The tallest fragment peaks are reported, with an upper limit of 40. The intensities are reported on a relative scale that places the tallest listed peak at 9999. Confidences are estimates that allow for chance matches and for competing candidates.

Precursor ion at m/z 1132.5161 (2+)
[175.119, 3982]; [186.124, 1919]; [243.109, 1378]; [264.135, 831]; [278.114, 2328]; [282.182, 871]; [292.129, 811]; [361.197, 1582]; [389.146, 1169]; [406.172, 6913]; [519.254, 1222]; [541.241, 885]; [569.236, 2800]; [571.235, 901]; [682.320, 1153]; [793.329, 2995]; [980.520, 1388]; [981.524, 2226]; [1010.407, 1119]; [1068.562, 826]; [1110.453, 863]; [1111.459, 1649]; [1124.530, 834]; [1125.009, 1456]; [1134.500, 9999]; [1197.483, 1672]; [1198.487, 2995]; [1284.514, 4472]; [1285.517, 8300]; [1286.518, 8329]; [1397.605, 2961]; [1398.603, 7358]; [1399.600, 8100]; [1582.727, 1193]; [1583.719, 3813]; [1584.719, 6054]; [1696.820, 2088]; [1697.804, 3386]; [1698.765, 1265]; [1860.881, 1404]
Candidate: YNQYLK[+57.0215]LSSTTDC[+57.0215]NTQDR, good, 90%
Modifications: carbamidomethylation on K6 and carbamidomethylation on C13
Calculated monoisotopic mass: 2263.0175 Da
Matched intensity: 31%
Ions assigned:
[175.119, 3982] [y(1)+]; [186.124, 1919] [n/a]; [243.109, 1378] [n/a]; [264.135, 831] [n/a]; [278.114, 2328] [b(2)+]; [282.182, 871] [n/a]; [292.129, 811] [n/a]; [361.197, 1582] [n/a]; [389.146, 1169] [b(3)-NH3+]; [406.172, 6913] [b(3)+]; [519.254, 1222] [y(4)+]; [541.241, 885] [a(4)+]; [569.236, 2800] [b(4)+]; [571.235, 901] [n/a]; [682.320, 1153] [b(5)+]; [793.329, 2995] [y(6)+]; [980.520, 1388] [b(7)+]; [981.524, 2226] [n/a]; [1010.407, 1119] [n/a]; [1068.562, 826] [n/a]; [1110.453, 863] [y(9)+]; [1111.459, 1649] [n/a]; [1124.530, 834] [n/a]; [1125.009, 1456] [n/a]; [1134.500, 9999] [n/a]; [1197.483, 1672] [y(10)+]; [1198.487, 2995] [n/a]; [1284.514, 4472] [y(11)+]; [1285.517, 8300] [n/a]; [1286.518, 8329] [n/a]; [1397.605, 2961] [y(12)+]; [1398.603, 7358] [n/a]; [1399.600, 8100] [n/a]; [1582.727, 1193] [y(13)+]; [1583.719, 3813] [n/a]; [1584.719, 6054] [n/a]; [1696.820, 2088] [n/a]; [1697.804, 3386] [n/a]; [1698.765, 1265] [n/a]; [1860.881, 1404] [n/a]

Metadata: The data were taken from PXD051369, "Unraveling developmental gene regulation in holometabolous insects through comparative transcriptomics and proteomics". The sample is from Bombyx mori. enzyme=trypsin. Recorded with HCD fragmentation (instrument: Orbitrap Exploris 480).